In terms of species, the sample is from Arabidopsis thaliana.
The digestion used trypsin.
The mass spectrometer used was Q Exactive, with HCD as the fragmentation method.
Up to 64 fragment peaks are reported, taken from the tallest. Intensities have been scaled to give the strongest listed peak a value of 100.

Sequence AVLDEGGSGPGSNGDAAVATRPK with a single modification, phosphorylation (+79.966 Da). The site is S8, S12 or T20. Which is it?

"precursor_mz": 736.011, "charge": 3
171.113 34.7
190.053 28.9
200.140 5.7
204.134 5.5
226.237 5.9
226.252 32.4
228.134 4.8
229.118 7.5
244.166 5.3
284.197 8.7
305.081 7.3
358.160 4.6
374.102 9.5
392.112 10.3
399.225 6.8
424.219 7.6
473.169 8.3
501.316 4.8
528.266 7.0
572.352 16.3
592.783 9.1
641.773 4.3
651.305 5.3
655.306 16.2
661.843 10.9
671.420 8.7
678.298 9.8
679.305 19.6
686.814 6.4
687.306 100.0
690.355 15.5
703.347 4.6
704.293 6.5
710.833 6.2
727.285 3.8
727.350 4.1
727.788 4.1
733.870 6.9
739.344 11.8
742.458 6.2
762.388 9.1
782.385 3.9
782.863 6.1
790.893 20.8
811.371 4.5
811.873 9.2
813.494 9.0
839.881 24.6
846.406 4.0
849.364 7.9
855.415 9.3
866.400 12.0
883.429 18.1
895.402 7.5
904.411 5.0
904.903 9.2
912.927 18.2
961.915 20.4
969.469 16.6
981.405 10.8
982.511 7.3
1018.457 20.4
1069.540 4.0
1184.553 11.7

y14++ at 710.833 and y15++ at 739.344: consistent with S12, not with S8. A fit to y5 at 572.352, y6 at 671.420 and y8 at 813.494 is obtained with S12 and not with T20. The site is S12: AVLDEGGSGPGS[Phospho]NGDAAVATRPK.

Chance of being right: 99%
Fragment matches: 244.166 -> y2 | 501.316 -> y4 | 572.352 -> y5 | 671.420 -> y6 | 742.458 -> y7 | 813.494 -> y8 | 710.833 -> y14++ | 739.344 -> y15++ | 782.863 -> y16++ | 811.371 -> y17++ | 839.881 -> y18++ | 961.915 -> y20++ | 1018.457 -> y21++ | 679.305 -> y21+++ | 171.113 -> b2 | 284.197 -> b3 | 399.225 -> b4 | 528.266 -> b5 | 661.843 -> y14-H3PO4++ | 690.355 -> y15-H3PO4++ | 733.870 -> y16-H3PO4++ | 762.388 -> y17-H3PO4++ | 790.893 -> y18-H3PO4++ | 855.415 -> y19-H3PO4++ | 895.402 -> y19-H2O++ | 912.927 -> y20-H3PO4++ | 969.469 -> y21-H3PO4++ | 703.347 -> precursor-H3PO4+++ | 229.118 -> int(LD) | 358.160 -> int(LDE)